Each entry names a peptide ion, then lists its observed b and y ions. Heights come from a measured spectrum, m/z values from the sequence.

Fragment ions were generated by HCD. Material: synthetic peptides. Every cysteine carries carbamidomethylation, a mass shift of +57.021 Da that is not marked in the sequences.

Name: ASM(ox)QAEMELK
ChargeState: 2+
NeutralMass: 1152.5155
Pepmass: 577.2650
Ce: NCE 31
peak_list:
- [147.113, 98, "y1"]
- [159.076, 31, "b2"]
- [260.197, 57, "y2"]
- [306.112, 37, "b3"]
- [325.165, 11, "y5 2+"]
- [389.239, 21, "y3"]
- [434.170, 10, "b4"]
- [498.230, 26, "y8 2+"]
- [505.208, 5, "b5"]
- [520.280, 27, "y4"]
- [541.746, 5, "y9 2+"]
- [634.250, 4, "b6"]
- [649.323, 68, "y5"]
- [720.360, 94, "y6"]
- [848.418, 100, "y7"]
- [995.454, 18, "y8"]
- [1082.486, 7, "y9"]

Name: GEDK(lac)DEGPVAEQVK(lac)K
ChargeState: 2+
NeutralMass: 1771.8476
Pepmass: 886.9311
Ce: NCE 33
peak_list:
- [147.113, 36, "y1"]
- [187.071, 39, "b2"]
- [347.229, 72, "y2"]
- [446.297, 22, "y3"]
- [502.214, 26, "b4"]
- [574.356, 22, "y4"]
- [617.241, 15, "b5"]
- [703.398, 37, "y5"]
- [774.436, 100, "y6"]
- [970.557, 65, "y8"]
- [1027.578, 100, "y9"]
- [1156.621, 40, "y10"]
- [1271.648, 70, "y11"]

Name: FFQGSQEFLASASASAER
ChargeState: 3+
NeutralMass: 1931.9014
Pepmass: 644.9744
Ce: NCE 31
peak_list:
- [175.119, 76, "y1"]
- [304.162, 7, "y2"]
- [310.654, 7, "y6 2+"]
- [375.199, 19, "y3"]
- [389.688, 5, "y8 2+"]
- [423.203, 12, "b3"]
- [425.207, 12, "y9 2+"]
- [462.231, 43, "y4"]
- [480.224, 6, "b4"]
- [533.268, 51, "y5"]
- [567.256, 6, "b5"]
- [620.300, 100, "y6"]
- [683.833, 1, "y13 2+"]
- [691.337, 58, "y7"]
- [695.315, 6, "b6"]
- [778.369, 69, "y8"]
- [824.357, 39, "b7"]
- [849.406, 80, "y9"]
- [893.424, 2, "y17 2+"]
- [962.490, 30, "y10"]
- [971.426, 21, "b8"]
- [1084.510, 4, "b9"]
- [1109.559, 6, "y11"]